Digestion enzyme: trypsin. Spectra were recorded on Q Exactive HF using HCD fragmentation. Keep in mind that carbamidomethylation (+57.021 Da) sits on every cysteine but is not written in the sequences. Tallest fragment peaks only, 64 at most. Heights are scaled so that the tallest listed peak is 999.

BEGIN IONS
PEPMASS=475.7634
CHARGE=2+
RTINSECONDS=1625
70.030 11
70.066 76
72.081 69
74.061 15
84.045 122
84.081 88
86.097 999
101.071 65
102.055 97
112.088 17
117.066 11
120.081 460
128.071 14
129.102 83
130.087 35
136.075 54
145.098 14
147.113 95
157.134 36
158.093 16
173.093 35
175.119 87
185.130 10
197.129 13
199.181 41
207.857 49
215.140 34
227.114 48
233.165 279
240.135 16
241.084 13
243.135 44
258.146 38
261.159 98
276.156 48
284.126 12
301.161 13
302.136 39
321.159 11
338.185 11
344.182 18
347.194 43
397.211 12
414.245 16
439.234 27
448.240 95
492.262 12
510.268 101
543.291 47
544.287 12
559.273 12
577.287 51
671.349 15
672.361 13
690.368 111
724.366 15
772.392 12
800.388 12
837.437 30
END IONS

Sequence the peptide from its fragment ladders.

Precursor m/z 475.7634 at 2+ works out to 949.512 Da neutral mass.

We read the y series from the C-terminus, starting from water plus a proton (19.018):
y1 147.113: +128.095 = K
y2 276.156: +129.043 = E
y3 347.194: +71.038 = A
y4 448.240: +101.046 = T
y5 577.287: +129.047 = E
y6 690.368: +113.081 = L/I
y7 837.437: +147.069 = F
Spacing between the final y ion and MH+: 113.08 = L/I

Peptide match LFLETAEK; calc. mass 949.512 Da. The mass differences alone cannot distinguish L from I.

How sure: 99%
Fragment assignments:
147.11	y1
276.16	y2
347.19	y3
448.24	y4
577.29	y5
690.37	y6
837.44	y7
261.16	b2
129.10	y1-H2O
130.09	y1-NH3
258.15	y2-H2O
559.27	y5-H2O
672.36	y6-H2O
233.17	a2
145.10	int TA-CO
173.09	int TA
215.14	int LE-CO
243.14	int LE
284.13	int ETA-H2O
302.14	int ETA
344.18	int LET
74.06	immonium T
84.05	immonium E-H2O
84.08	immonium K-NH3
86.10	immonium L/I
102.06	immonium E
120.08	immonium F